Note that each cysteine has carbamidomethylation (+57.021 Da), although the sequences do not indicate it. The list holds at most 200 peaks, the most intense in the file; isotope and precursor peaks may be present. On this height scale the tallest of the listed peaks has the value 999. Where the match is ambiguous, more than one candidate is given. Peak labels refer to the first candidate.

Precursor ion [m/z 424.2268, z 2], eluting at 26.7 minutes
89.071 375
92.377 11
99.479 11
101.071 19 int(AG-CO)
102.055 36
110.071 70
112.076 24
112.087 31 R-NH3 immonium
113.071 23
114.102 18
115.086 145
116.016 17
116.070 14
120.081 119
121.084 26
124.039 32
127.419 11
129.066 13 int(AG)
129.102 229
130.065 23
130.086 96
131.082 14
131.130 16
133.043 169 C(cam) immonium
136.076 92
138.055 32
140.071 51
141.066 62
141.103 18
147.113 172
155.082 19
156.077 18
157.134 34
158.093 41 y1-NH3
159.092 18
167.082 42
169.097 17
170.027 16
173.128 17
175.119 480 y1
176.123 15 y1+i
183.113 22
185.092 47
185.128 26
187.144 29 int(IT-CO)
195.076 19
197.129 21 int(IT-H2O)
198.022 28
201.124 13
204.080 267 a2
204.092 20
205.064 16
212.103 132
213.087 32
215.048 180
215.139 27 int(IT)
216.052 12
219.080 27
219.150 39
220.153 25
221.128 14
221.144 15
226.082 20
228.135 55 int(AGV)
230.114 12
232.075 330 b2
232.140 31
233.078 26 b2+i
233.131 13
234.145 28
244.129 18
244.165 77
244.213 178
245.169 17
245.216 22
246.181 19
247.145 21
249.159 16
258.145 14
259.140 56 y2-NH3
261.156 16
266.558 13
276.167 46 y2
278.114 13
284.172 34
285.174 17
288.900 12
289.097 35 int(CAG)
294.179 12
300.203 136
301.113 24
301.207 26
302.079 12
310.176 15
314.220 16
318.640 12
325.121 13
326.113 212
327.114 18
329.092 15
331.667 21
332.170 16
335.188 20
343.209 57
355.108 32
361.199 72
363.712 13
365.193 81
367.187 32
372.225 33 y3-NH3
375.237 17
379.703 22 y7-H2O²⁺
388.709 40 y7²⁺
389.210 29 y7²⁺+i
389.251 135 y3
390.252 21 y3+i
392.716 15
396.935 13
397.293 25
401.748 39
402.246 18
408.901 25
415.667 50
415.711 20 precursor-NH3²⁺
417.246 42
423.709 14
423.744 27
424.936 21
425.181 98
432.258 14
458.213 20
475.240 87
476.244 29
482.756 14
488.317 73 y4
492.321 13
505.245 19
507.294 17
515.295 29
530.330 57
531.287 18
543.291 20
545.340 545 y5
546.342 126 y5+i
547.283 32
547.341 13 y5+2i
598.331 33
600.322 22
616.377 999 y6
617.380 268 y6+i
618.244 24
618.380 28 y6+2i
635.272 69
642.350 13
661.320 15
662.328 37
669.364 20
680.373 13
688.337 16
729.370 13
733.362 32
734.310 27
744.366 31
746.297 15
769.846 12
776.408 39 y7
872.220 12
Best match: ACAGVITR
How sure: almost certain
Modifications: only the fixed ones | Elemental formula: C34H62N12O11S | Calculated mass: 846.4382 Da | Explained intensity: 44% | Neutral mass: 846.439 Da

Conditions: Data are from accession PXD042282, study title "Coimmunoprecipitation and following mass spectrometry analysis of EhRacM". Sample origin: Entamoeba histolytica HM-1:IMSS. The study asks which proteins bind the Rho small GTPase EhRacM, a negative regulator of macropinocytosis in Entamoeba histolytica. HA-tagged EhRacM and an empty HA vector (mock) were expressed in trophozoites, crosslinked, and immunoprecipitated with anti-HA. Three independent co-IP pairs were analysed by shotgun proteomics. Conditions of this sample: strain: HM-1:IMSS; material: trophozoites; genotype: empty vector (pEhEx-HA mock); treatment: DSP crosslinking; medium: BIS medium; extract: anti-HA co-immunoprecipitation eluate. Digested with trypsin. Spectra were acquired on Orbitrap Fusion Lumos.